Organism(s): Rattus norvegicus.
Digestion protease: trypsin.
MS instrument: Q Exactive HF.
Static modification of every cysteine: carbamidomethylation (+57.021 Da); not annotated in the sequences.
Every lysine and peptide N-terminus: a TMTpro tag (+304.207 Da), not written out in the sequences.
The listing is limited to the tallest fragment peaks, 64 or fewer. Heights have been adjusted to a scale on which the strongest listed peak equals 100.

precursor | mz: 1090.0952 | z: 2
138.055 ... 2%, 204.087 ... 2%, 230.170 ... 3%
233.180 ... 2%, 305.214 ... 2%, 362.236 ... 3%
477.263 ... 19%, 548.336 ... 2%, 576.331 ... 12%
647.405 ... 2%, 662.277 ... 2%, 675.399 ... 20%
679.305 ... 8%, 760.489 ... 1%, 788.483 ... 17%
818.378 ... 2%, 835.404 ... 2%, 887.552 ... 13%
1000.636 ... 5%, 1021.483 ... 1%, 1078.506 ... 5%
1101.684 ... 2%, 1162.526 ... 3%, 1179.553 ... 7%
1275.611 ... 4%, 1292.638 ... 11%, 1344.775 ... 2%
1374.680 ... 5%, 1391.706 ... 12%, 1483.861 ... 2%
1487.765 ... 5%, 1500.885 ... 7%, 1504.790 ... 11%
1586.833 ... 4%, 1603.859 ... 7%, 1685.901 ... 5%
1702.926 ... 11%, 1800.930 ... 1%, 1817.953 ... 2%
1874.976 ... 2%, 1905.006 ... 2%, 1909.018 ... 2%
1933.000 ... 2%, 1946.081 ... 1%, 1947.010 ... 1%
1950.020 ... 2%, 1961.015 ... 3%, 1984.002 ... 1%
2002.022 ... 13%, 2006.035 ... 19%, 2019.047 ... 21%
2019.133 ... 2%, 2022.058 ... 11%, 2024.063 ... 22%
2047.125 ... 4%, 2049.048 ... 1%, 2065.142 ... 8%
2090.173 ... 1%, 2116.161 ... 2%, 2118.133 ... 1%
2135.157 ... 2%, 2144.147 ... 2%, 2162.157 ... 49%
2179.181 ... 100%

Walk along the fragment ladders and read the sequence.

The neutral mass of the precursor (m/z 1090.0952, 2+) is 2178.176 Da.

Start at 19.018 (water plus a proton) and follow the y series from the C-terminus:
y(n) 679.305: +660.287 = a gap (residues unknown)
y(n) 835.404: +156.099 = R
y(n) 1021.483: +186.079 = W
y(n) 1078.506: +57.023 = G
y(n) 1179.553: +101.047 = T
y(n) 1292.638: +113.085 = L/I
y(n) 1391.706: +99.068 = V
y(n) 1504.790: +113.084 = L/I
y(n) 1603.859: +99.069 = V
y(n) 1702.926: +99.067 = V
y(n) 1817.953: +115.027 = D
Remaining mass between the last y ion and MH+: 361.23 = G with the terminal +304.21

Beginning at a proton (1.007), read the b ions from the N-terminus:
b1 362.236: +361.229 = G with the terminal +304.21
b2 477.263: +115.027 = D
b3 576.331: +99.068 = V
b4 675.399: +99.068 = V
b5 788.483: +113.084 = L/I
b6 887.552: +99.069 = V
b7 1000.636: +113.084 = L/I
b8 1101.684: +101.048 = T
b10 1344.775: +243.091 = a gap, perhaps D + Q, or E + N, or G + W
b11 1500.885: +156.110 = R
b(n) 1946.081: +445.196 = a gap (residues unknown)
b(n) 2047.125: +101.044 = T
Remaining mass between the last b ion and MH+ - H2O: 114.05 = N

Reading, N- to C-terminus: GDVVLVLTGWR<445.196>TN (unresolved stretches are given as masses). Any L could be I.

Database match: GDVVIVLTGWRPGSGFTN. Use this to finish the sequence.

PGSGF accounts for the 445.196 gap (calc. 445.196).
Calculated mass 2178.176 Da; observed 2178.176 Da.

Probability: 99%
Assignments: [(305.214, "whole tag"), (362.236, "b1"), (477.263, "b2"), (548.336, "a3"), (576.331, "b3"), (647.405, "a4"), (662.277, "y7-17"), (675.399, "b4"), (679.305, "y7"), (760.489, "a5"), (788.483, "b5"), (818.378, "y8-17"), (835.404, "y8"), (887.552, "b6"), (1000.636, "b7"), (1021.483, "y9"), (1078.506, "y10"), (1101.684, "b8"), (1162.526, "y11-17"), (1179.553, "y11"), (1275.611, "y12-17"), (1292.638, "y12"), (1344.775, "b10"), (1374.680, "y13-17"), (1391.706, "y13"), (1483.861, "b11-17"), (1487.765, "y14-17"), (1500.885, "b11"), (1504.790, "y14"), (1586.833, "y15-17"), (1603.859, "y15"), (1685.901, "y16-17"), (1702.926, "y16"), (1800.930, "y17-17"), (1817.953, "y17"), (1946.081, "b16"), (2019.133, "a17"), (2047.125, "b17"), (2179.181, "prec")]